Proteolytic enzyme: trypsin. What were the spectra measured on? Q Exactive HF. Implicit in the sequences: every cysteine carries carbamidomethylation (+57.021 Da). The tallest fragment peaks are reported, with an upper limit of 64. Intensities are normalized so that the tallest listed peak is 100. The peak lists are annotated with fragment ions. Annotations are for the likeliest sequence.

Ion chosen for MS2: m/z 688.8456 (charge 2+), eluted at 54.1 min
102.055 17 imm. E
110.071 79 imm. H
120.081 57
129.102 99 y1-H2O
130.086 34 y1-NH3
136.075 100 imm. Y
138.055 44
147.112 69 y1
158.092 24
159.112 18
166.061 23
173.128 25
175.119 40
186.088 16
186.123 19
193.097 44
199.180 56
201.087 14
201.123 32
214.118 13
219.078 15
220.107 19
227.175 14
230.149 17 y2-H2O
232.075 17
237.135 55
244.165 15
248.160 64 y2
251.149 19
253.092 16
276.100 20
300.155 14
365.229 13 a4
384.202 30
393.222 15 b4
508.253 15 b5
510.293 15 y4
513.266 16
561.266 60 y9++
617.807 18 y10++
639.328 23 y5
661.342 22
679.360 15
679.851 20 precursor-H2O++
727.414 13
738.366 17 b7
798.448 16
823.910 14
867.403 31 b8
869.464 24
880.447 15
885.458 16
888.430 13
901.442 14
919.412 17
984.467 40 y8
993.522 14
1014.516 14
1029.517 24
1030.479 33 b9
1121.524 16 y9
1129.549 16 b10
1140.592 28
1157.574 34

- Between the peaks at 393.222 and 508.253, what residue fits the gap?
  The step is 115.031; aspartate (D) has residue mass 115.027 and matches it.

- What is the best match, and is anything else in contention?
  AALHDMVEYVTK 0.99

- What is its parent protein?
  Dynein axonemal light chain 1 (A0A7M7QG83), residues 129 to 140 (other genes whose proteins hold it: 20).

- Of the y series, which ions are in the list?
  y1, y2, y4, y5, y8, y9 and y10.